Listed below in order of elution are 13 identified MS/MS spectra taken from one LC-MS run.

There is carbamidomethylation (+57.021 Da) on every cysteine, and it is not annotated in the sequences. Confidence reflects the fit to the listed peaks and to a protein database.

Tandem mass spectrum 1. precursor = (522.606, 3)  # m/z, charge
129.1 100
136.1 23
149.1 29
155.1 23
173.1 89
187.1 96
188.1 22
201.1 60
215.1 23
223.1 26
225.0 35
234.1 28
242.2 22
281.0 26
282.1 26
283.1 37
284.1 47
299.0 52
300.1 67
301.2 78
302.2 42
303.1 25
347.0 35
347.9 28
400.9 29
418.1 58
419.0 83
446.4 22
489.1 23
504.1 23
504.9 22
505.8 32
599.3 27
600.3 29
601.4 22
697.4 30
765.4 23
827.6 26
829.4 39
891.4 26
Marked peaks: 173.1 a2 | 201.1 b2 | 234.1 y2 | 301.2 a3 | 347.0 y3 | 418.1 b8++
Peptide: AEQLGHQAQQQIKS
Certainty: very likely, 90%
Mods: none | Backbone bonds with an ion: 4 of 13

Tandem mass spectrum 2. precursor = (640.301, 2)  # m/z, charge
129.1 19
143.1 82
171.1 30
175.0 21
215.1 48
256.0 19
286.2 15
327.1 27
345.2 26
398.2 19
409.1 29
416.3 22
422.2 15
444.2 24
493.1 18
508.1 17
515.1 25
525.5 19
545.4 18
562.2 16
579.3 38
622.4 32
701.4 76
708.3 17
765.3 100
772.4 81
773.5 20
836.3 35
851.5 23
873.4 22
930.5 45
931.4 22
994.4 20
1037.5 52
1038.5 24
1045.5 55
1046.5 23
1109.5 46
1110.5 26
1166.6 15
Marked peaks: 143.1 a2 | 171.1 b2 | 175.0 y1 | 286.2 b3 | 409.1 y3 | 416.3 a5 | 444.2 b5 | 508.1 y4 | 515.1 b6 | 562.2 y5-NH3 | 579.3 y5 | 701.4 b8 | 708.3 y6 | 765.3 y7 | 772.4 b9 | 773.5 b9 isotope | 836.3 y8 | 994.4 y10 | 1109.5 y11 | 1110.5 y11 isotope
Peptide: AVDGTAGEAVSM(+15.99)R
Certainty: near certain, 99%
Mods: oxidation on M12 | Backbone bonds with an ion: 9 of 12

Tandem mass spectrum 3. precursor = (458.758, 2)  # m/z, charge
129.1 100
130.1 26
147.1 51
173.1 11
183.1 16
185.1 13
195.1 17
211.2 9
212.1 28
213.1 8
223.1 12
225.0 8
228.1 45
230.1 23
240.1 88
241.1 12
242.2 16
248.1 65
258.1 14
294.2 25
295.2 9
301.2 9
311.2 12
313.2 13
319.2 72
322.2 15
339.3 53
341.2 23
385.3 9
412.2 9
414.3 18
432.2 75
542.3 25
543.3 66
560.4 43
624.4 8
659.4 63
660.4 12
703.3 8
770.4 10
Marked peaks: 129.1 y1-H2O | 147.1 y1 | 230.1 a2 or y2-H2O | 240.1 b2-H2O | 248.1 y2 | 258.1 b2 | 301.2 y3-H2O | 319.2 y3 | 414.3 y4-H2O | 432.2 y4 | 542.3 y5-H2O | 543.3 y5-NH3 | 560.4 y5 | 659.4 y6 | 660.4 y6 isotope | 770.4 b7
Peptide: EQVQLATK
Certainty: near certain, 99%
Mods: none | Backbone bonds with an ion: 6 of 7

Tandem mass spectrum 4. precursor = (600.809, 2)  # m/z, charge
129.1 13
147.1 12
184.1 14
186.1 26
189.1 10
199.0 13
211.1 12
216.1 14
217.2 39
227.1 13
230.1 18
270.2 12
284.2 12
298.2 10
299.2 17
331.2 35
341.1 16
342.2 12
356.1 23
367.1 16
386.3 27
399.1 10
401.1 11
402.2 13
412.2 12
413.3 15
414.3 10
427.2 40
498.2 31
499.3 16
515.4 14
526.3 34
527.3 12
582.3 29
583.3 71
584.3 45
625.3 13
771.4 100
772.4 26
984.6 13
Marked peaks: 129.1 y1-H2O | 147.1 y1 | 189.1 a2 | 199.0 b2-H2O | 217.2 b2 | 331.2 b3 | 386.3 y7++ | 402.2 a4 | 412.2 b4-H2O | 413.3 b4-NH3 | 771.4 y7 | 772.4 y7 isotope | 984.6 y9
Peptide: TDNVPEEAVVK
Certainty: near certain, 99%
Mods: none | Backbone bonds with an ion: 4 of 10

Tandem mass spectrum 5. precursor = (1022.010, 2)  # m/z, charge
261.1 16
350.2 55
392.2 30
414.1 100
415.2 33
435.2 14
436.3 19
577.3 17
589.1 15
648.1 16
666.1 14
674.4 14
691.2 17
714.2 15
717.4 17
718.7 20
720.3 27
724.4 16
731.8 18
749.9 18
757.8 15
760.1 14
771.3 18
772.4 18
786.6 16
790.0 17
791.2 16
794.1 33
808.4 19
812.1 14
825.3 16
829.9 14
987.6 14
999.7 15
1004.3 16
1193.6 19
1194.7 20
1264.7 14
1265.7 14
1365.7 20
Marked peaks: 435.2 b4 | 589.1 b6-H2O | 720.3 y6 | 829.9 b17++ | 1193.6 y11 | 1264.7 y12 | 1265.7 y12 isotope | 1365.7 y13
Peptide: AYEAATATASSDLAPTHPIR
Certainty: very likely, 90%
Mods: none | Backbone bonds with an ion: 6 of 19

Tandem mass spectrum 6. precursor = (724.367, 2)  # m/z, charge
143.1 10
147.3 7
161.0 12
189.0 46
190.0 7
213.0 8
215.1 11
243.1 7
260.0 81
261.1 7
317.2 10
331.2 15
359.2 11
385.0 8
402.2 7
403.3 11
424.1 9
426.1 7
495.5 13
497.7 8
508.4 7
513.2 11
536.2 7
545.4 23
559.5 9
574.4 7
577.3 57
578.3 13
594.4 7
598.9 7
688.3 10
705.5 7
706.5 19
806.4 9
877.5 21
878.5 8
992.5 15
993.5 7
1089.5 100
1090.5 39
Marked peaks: 147.3 y1 | 161.0 a2 | 189.0 b2 | 260.0 b3 | 317.2 y3 | 331.2 a4 | 359.2 b4 | 545.4 y10++ | 577.3 y5 | 578.3 y5 isotope | 688.3 y6-NH3 | 705.5 y6 | 806.4 y7 | 877.5 y8 | 878.5 y8 isotope | 992.5 y9 | 993.5 y9 isotope | 1089.5 y10 | 1090.5 y10 isotope
Peptide: GMAVPDATQPYGLK
Certainty: near certain, 98%
Mods: none | Backbone bonds with an ion: 10 of 13

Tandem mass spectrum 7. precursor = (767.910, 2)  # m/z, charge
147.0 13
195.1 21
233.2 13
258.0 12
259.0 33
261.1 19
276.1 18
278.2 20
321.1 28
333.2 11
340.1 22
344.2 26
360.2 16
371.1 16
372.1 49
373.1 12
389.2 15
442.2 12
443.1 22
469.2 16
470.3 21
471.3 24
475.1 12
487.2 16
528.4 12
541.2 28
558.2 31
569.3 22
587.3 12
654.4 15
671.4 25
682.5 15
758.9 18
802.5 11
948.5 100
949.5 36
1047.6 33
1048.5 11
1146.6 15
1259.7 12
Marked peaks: 147.0 y1 | 258.0 b2-H2O | 259.0 b2-NH3 | 261.1 y2-NH3 | 276.1 b2 | 278.2 y2 | 371.1 b3-H2O | 372.1 b3-NH3 | 373.1 b3-NH3 isotope | 389.2 b3 | 470.3 b4-H2O | 471.3 b4-NH3 | 475.1 y8++ | 569.3 b5-H2O | 587.3 b5 | 758.9 p-H2O++ | 948.5 y8 | 949.5 y8 isotope | 1047.6 y9 | 1048.5 y9 isotope | 1146.6 y10 | 1259.7 y11
Peptide: QM(+15.99)IVVPQNFAIMK
Certainty: near certain, 99%
Mods: oxidation on M2 | Backbone bonds with an ion: 6 of 12

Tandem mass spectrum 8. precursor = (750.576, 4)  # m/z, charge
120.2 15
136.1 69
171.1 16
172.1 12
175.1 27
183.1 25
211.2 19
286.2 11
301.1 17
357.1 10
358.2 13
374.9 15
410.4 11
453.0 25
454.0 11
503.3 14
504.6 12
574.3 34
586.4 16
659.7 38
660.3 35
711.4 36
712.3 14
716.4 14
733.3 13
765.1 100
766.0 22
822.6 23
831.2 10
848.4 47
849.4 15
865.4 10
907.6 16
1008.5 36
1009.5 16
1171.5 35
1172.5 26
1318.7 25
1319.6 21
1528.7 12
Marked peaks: 120.2 imm. F | 136.1 imm. Y | 175.1 y1 | 301.1 b3 | 503.3 y4 | 574.3 y5 | 586.4 y9++ or y14+++ | 659.7 y10++ | 711.4 y6 | 712.3 y6 isotope | 716.4 y11++ | 765.1 y12++ | 822.6 y13++ | 848.4 y7 | 849.4 y7 isotope | 865.4 b8 | 907.6 y15++ | 1008.5 y8 | 1009.5 y8 isotope | 1171.5 y9 | 1172.5 y9 isotope | 1318.7 y10 | 1319.6 y10 isotope | 1528.7 y12
Peptide: NGEDMGNFYSAGLDPIFYCHHANVDR
Certainty: near certain, 99%
Mods: only the fixed ones | Backbone bonds with an ion: 14 of 25

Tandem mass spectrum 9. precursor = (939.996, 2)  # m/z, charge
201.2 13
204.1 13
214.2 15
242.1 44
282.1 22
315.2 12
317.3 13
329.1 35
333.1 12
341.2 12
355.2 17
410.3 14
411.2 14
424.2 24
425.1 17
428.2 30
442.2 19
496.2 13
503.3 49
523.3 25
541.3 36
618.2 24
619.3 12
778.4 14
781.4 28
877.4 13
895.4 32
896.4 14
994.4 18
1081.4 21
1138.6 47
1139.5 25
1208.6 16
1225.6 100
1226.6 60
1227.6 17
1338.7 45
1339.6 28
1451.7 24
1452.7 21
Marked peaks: 204.1 y2 | 282.1 b3-H2O | 315.2 y3-H2O | 333.1 y3 | 410.3 b4-H2O | 428.2 b4 | 503.3 y5 | 523.3 b5-H2O | 541.3 b5 | 618.2 y6 | 619.3 y6 isotope | 781.4 y7 or b8-NH3 | 877.4 y8-H2O | 895.4 y8 | 896.4 y8 isotope | 994.4 y9 | 1081.4 y10 | 1138.6 y11 | 1139.5 y11 isotope | 1208.6 y12-NH3 | 1225.6 y12 | 1226.6 y12 isotope | 1338.7 y13 | 1339.6 y13 isotope | 1451.7 y14 | 1452.7 y14 isotope
Peptide: VSIQLISGSVNYDGLEGK
Certainty: near certain, 99%
Mods: none | Backbone bonds with an ion: 11 of 17

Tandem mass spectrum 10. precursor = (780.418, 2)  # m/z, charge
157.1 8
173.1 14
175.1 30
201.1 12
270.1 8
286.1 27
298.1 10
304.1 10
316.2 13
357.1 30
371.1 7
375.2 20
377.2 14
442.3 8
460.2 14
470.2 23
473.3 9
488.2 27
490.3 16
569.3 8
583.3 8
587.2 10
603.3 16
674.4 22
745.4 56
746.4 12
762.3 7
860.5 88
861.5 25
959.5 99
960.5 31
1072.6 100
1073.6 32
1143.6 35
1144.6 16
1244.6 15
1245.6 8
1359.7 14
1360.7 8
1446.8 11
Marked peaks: 157.1 y1-H2O | 173.1 a2 | 175.1 y1 | 201.1 b2 | 298.1 b3-H2O | 316.2 b3 | 377.2 y3 | 460.2 a5 | 470.2 b5-H2O | 473.3 y4-NH3 | 488.2 b5 | 490.3 y4 | 583.3 b6-H2O | 603.3 y5 | 674.4 y6 | 745.4 y7 | 746.4 y7 isotope | 860.5 y8 | 861.5 y8 isotope | 959.5 y9 | 960.5 y9 isotope | 1072.6 y10 | 1073.6 y10 isotope | 1143.6 y11 | 1144.6 y11 isotope | 1244.6 y12 | 1245.6 y12 isotope | 1359.7 y13 | 1360.7 y13 isotope | 1446.8 y14
Peptide: ISDTALVDAAILSDR
Certainty: near certain, 99%
Mods: none | Backbone bonds with an ion: 13 of 14

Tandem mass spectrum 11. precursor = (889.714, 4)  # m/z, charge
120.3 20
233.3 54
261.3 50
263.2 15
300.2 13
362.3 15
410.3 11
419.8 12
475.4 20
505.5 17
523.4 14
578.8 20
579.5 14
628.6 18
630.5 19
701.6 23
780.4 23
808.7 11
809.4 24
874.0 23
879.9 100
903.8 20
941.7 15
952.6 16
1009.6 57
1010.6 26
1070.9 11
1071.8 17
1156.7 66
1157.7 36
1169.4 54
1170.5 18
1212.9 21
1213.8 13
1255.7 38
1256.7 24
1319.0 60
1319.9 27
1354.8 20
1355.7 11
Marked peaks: 233.3 a2 | 261.3 b2 | 419.8 y8++ | 475.4 b4 | 505.5 y11++ | 578.8 y12++ | 628.6 y13++ | 630.5 y6 | 701.6 y7 | 879.9 y26+++ | 952.6 y10 | 1009.6 y11 | 1010.6 y11 isotope | 1156.7 y12 | 1157.7 y12 isotope | 1169.4 y23++ | 1212.9 y24++ | 1255.7 y13 | 1256.7 y13 isotope | 1319.0 y26++ | 1354.8 y14 | 1355.7 y14 isotope
Peptide: FLVDFINAPDSPVNNSDKDLVVFGGGHAATLAVR
Certainty: very likely, 90%
Mods: none | Backbone bonds with an ion: 13 of 33

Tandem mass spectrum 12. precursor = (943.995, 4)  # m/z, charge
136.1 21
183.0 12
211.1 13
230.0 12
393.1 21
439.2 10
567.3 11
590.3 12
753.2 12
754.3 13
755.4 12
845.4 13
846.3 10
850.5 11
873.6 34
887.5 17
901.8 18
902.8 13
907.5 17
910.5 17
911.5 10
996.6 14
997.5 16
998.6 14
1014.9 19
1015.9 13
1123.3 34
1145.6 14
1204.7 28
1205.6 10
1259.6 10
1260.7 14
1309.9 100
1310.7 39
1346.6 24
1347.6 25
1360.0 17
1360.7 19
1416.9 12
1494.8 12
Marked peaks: 136.1 imm. Y | 211.1 b2-NH3 | 567.3 b5-H2O | 873.6 y22+++ | 907.5 y23+++ | 1014.9 y17++ | 1123.3 y19++ | 1204.7 y20++ | 1260.7 y10 | 1309.9 y22++ | 1347.6 b12-H2O | 1360.0 y23++ | 1416.9 y24++
Peptide: QVFPLVEQLTPLYTDLINGKENFTPRPEETQR
Certainty: very likely, 90%
Mods: none | Backbone bonds with an ion: 7 of 31

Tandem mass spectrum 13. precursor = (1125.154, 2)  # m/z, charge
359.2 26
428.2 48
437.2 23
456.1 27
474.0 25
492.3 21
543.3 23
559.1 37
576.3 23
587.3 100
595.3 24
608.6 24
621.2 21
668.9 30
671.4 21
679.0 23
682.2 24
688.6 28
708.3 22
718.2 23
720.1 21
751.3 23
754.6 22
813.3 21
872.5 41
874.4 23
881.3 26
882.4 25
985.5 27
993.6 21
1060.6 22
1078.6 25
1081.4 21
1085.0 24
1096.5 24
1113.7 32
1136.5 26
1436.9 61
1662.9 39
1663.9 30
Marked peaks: 359.2 b3 | 456.1 b4-H2O | 587.3 b5 | 813.3 b7 | 872.5 y8 | 985.5 y9 | 1113.7 y10 | 1136.5 b10 | 1436.9 y13 | 1662.9 y15 | 1663.9 y15 isotope
Peptide: KTEDIPEPLIQLGLLLDLTK
Certainty: very likely, 90%
Mods: none | Backbone bonds with an ion: 6 of 19

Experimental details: The sample under study is from Solanum lycopersicum. Plastoglobules were isolated from chloroplasts of mature green tomato fruit and chromoplasts of ripe red fruit. Their proteomes were compared to test whether chromoplast plastoglobules act as a carotenoid biosynthesis platform. Two independent biological replicates were analysed per plastid type. Plastoglobules isolated by sucrose gradient flotation, acetone precipitated, miST digestion with LysC/trypsin, SCX cleanup, nanoLC-MS/MS on Orbitrap Exploris 480. Experimental condition: strain: Micro-Tom; material: fruit plastoglobules. enzyme=trypsin. MS/MS acquired on Orbitrap Exploris 480. Expect fragment mass errors of up to 0.5 m/z.